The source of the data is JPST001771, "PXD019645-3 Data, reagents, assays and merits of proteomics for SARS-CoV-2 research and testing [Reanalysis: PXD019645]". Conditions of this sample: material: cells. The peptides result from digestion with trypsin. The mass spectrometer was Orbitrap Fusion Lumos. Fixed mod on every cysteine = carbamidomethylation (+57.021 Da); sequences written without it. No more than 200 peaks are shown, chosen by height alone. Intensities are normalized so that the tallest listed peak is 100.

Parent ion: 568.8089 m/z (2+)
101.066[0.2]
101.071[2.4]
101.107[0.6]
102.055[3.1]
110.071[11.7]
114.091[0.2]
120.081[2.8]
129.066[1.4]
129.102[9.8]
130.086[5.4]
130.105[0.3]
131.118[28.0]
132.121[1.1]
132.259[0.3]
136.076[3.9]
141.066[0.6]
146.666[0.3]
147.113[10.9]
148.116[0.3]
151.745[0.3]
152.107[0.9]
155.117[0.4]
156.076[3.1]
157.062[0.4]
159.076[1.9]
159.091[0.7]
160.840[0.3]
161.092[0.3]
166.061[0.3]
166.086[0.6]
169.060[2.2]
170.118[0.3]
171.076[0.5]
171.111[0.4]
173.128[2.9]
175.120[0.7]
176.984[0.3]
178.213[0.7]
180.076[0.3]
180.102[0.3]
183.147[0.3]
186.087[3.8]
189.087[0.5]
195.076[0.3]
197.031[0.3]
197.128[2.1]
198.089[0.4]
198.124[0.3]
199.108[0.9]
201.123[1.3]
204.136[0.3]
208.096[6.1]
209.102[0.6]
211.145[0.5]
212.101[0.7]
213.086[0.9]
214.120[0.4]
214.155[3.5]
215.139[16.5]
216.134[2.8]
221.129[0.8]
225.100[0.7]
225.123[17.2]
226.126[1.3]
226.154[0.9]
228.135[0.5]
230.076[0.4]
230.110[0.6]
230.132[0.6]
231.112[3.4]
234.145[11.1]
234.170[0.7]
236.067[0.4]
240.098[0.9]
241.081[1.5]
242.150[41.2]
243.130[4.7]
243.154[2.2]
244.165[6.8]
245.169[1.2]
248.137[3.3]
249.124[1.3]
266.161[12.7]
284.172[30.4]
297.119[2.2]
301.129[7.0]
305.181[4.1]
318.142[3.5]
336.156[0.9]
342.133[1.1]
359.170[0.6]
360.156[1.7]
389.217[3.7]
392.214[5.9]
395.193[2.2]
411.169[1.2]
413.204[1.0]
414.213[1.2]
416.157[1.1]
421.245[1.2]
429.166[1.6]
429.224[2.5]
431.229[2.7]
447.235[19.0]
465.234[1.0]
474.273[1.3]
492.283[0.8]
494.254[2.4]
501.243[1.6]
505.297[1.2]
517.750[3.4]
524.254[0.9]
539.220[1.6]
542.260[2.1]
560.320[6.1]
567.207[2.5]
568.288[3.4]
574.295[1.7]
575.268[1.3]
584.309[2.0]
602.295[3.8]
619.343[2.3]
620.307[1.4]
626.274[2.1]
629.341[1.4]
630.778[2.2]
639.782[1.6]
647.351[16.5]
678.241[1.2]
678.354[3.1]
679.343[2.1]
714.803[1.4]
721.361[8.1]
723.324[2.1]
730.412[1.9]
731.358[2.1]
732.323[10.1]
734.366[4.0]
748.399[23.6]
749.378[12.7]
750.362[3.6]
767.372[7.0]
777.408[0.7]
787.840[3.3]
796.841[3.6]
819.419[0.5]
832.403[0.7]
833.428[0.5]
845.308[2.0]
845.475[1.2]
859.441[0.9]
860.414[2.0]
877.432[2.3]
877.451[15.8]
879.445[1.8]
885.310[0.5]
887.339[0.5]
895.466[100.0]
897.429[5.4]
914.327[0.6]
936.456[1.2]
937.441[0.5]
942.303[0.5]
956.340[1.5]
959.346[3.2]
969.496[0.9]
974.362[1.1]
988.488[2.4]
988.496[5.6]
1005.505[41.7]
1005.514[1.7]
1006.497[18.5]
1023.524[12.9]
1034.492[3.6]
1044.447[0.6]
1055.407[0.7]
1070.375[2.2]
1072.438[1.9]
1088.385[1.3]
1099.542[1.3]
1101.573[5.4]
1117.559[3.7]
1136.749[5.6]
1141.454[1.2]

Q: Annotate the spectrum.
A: y1 +K (147.113), y2 +H (284.172), y3 +Y (447.235), y4 +L (560.320), y5 +S (647.351), y6 +T (748.399), y7 +F (895.466), y8 +Q (1023.524), b2 +IQ (242.150), b3 +F (389.217), y1-18 (129.102), y1-17 (130.086), y2-18 (266.161), y3-18 (429.224), y5-18 (629.341), y7-18 (877.451), y8-18 (1005.514), b2-17 (225.123), a2 (214.155), int. TS-28 (161.092), int. TS-18 (171.076), int. SL-28 (173.128), int. TS (189.087), int. SL (201.123), int. FT-28 (221.129), int. FT-18 (231.112), int. FT (249.124), int. YH (301.129), int. FTS-18 (318.142), int. FTS (336.156), int. LYH (414.213), int. TSLY (465.234), int. SLYH (501.243), imm(Q) (101.071), imm(K) (101.107), imm(H) (110.071), imm(F) (120.081), imm(Y) (136.076), y1-18 M+1 (130.105), y1 M+1 (148.116), b2-17 M+1 (226.126), b2 M+1 (243.154)

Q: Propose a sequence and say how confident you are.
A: IQFTSLYHK [0.99]